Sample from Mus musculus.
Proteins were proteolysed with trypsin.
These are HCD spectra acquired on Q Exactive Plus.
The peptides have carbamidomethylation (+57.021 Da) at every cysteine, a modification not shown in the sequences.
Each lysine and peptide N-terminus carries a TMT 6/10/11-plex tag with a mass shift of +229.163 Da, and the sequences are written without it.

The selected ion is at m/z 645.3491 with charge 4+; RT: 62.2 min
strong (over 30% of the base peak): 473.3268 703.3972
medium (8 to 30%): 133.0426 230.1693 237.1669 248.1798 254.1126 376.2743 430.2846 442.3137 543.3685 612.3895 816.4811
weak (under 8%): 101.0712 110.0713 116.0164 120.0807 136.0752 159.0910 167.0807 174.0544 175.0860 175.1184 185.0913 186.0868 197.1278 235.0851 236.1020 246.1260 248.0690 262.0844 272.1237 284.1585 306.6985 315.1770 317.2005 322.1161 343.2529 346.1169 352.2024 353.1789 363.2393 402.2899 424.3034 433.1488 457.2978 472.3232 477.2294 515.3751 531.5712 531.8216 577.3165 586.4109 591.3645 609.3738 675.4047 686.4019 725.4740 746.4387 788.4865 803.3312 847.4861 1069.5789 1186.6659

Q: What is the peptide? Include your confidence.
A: SLLCLPSSVSCGQITCIPK - secure

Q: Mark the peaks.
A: 473.3268 -> y2, 703.3972 -> b4, 230.1693 -> cleaved tag, 816.4811 -> b5, 543.3685 -> b3, 376.2743 -> y1, 133.0426 -> C(cam) immonium, 430.2846 -> b2, 237.1669 -> y2(2+), 254.1126 -> internal-PSS-18, 248.0690 -> internal-SC, 847.4861 -> y5, 675.4047 -> a4, 433.1488 -> internal-SCGQ, 788.4865 -> a5, 346.1169 -> internal-CGQ, 317.2005 -> b1, 586.4109 -> y3, 746.4387 -> y4, 185.0913 -> internal-PS, 186.0868 -> internal-GQ, 262.0844 -> internal-TC, 167.0807 -> internal-PS-18, 272.1237 -> internal-PSS, 1069.5789 -> b8-18, 515.3751 -> a3, 402.2899 -> a2, 1186.6659 -> b9, 101.0712 -> Q immonium

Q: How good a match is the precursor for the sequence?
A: Referenced to the computed m/z of 645.3506, the error is -2.4 ppm.

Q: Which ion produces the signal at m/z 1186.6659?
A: The signal at m/z 1186.6659 corresponds to b9, namely the first 9 residues (SLLCLPSSV), charge 1+.

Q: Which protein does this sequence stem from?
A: Pro-interleukin-16 (Il16, O54824), residues 994 to 1012.

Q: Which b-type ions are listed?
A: b1, b2, b3, b4, b5 and b9.